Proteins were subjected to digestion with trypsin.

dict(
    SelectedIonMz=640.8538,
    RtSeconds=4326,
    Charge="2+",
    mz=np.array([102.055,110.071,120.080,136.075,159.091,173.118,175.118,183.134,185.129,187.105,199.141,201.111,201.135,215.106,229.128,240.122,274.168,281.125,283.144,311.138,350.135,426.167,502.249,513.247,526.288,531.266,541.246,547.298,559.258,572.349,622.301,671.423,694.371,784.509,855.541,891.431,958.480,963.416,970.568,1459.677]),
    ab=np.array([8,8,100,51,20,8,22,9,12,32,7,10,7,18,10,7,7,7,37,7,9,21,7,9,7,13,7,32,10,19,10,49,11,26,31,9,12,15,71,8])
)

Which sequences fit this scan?
FYDAIVNALVR
Probability: 0.99

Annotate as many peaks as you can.
Imm-F 120.080
y9 970.568
Imm-Y 136.075
y6 671.423
a2 283.144
y8 855.541
y7 784.509
y1 175.118
b3 426.167
y5 572.349
int(AI) 185.129
int(YDA) 350.135
b2 311.138

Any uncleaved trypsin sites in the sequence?
Zero.